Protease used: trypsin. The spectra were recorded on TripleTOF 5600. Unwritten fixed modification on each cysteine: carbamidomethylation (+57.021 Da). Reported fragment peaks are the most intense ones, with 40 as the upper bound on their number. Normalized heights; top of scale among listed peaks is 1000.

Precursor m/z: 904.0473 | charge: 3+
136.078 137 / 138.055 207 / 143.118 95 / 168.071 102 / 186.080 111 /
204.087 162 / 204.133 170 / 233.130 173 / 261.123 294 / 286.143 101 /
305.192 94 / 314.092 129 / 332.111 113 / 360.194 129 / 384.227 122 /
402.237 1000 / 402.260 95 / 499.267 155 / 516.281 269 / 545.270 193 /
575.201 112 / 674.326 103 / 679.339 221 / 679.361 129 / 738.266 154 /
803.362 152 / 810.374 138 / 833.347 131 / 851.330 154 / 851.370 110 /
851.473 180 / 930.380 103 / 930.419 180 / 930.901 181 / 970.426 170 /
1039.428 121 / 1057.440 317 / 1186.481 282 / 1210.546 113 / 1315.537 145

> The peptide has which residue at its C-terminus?
Lysine (K)

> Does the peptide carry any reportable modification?
No, there is none to report.

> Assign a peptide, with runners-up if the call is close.
1) GIDSEDAYPYVGQEESCMYNPTGK	0.99

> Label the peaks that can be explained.
y2 at 204.133, y4 at 402.237, y5 at 516.281, y6 at 679.339, y7 at 810.374, y8 at 970.426, y9 at 1057.440, y10 at 1186.481, y11 at 1315.537, y16²⁺ at 930.419, b3 at 286.143, b8 at 851.330, b11 at 1210.546, y4-H2O at 384.227, y9-H2O at 1039.428, b8-H2O at 833.347, b9-H2O at 930.380, a2 at 143.118, internal YP-CO at 233.130, internal YP at 261.123, internal DSE at 332.111, internal PYV at 360.194, Y immonium at 136.078

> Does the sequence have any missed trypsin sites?
No, none.

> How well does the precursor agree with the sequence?
Calc. m/z 904.0476, error -0.4 ppm.

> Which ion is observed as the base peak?
The signal at m/z 402.237 is annotated y4: the last 4 residues (PTGK), charge 1+.